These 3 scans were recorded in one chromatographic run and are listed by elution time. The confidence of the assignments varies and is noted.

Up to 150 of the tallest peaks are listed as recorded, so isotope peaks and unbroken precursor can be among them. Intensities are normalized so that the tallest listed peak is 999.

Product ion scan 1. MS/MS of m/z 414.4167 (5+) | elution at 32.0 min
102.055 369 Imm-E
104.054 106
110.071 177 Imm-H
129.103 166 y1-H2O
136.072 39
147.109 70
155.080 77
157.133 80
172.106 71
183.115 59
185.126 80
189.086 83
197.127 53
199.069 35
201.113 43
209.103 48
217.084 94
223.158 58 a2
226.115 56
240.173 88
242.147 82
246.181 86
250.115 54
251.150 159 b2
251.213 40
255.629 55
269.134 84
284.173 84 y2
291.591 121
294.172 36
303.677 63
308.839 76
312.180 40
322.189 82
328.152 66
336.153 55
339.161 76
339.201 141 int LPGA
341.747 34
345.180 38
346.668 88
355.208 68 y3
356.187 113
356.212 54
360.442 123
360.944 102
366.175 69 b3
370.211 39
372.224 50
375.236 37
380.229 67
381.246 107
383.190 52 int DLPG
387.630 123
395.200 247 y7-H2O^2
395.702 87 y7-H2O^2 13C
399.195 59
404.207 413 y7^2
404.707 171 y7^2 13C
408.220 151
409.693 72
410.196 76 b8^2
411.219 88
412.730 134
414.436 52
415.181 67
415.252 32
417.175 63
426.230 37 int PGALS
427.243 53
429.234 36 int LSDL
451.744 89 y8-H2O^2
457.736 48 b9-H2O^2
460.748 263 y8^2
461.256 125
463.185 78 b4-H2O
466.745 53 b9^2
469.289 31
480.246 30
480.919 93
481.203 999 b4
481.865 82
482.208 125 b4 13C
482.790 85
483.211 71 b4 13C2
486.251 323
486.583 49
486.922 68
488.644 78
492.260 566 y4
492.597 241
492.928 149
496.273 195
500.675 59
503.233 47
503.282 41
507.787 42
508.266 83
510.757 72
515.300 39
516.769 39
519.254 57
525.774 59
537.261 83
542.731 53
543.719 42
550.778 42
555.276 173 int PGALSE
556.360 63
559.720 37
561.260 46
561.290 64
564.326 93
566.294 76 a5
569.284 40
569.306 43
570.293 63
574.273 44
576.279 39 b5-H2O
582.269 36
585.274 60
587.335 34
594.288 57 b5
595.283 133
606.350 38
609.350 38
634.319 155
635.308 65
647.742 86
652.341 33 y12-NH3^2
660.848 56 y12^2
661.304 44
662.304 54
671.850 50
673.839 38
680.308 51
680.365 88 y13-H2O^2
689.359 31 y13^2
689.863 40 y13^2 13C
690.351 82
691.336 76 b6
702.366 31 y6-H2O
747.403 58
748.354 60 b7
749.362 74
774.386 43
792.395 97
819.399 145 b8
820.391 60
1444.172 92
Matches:
#1 HLDDLPGALSELSDLHAHK: 99%
Matched intensity: 41%
Specificity: one end was not made by the enzyme

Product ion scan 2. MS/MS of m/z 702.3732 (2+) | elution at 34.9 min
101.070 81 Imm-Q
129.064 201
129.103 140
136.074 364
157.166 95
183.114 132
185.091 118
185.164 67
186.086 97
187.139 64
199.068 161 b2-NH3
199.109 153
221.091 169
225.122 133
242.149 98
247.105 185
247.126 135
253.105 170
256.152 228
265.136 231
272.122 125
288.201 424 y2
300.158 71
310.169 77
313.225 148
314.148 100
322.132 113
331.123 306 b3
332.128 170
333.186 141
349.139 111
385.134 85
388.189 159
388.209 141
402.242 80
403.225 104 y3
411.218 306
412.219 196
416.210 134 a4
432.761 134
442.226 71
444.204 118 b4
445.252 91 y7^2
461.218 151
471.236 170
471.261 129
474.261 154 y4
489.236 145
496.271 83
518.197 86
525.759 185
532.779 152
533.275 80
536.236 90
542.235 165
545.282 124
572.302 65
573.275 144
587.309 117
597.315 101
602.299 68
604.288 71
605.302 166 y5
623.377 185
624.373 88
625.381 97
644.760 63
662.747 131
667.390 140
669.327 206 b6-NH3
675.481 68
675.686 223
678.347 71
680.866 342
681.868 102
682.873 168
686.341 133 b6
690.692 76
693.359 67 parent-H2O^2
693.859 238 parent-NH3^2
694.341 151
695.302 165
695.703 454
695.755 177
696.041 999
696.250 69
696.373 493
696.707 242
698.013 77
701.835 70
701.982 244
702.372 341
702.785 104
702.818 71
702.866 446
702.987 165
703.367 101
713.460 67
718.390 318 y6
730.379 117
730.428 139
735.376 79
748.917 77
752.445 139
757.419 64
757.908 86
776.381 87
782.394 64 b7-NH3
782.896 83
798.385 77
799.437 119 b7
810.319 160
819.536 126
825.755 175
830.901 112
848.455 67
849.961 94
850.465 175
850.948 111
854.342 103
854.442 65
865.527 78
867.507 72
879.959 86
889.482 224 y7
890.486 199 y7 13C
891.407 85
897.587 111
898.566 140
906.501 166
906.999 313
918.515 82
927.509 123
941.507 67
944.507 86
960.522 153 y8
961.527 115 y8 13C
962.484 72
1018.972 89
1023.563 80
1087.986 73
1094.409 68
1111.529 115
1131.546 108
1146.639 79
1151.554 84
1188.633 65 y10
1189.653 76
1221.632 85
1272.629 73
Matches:
#1 SQDLAK[Carbamyl]IMADIR: 90%
Matched intensity: 17%

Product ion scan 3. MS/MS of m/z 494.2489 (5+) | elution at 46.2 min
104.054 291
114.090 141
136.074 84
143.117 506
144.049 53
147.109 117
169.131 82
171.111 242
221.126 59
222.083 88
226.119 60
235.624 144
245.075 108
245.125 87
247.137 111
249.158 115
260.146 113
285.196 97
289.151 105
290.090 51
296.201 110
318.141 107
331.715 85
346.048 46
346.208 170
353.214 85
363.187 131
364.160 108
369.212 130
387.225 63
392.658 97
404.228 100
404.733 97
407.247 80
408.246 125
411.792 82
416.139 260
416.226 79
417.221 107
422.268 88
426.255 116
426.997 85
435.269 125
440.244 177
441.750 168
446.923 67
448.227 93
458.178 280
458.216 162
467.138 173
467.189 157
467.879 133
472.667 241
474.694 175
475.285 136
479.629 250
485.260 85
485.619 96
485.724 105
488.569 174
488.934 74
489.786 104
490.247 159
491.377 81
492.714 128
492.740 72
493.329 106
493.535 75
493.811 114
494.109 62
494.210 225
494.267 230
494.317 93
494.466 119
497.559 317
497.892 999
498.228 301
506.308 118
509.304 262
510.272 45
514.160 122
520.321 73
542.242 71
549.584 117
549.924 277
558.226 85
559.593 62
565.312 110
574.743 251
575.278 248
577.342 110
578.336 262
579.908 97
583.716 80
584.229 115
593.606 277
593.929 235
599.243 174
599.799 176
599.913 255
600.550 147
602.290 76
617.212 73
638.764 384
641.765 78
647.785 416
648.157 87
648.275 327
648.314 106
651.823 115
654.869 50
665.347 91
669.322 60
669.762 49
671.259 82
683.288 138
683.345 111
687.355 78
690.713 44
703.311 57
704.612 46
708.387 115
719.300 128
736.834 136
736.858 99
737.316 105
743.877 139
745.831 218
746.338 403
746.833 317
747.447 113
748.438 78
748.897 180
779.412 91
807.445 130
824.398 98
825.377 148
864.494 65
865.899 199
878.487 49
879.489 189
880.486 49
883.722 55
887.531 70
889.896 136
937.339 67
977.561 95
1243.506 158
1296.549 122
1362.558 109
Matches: unidentified

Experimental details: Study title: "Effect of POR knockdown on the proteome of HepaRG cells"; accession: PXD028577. Source species: Homo sapiens. Proteomic effects of CRISPR/Cas9-mediated POR knockdown in the human hepatic cell line HepaRG were studied. Two independent POR knockdown lines were compared with a vector control line using label-free LC-MS/MS, with three biological replicates each. The sample: strain: HepaRG; material: differentiated HepaRG cells. The sample was digested using trypsin. Spectrometer: 6550 iFunnel Q-TOF LC/MS.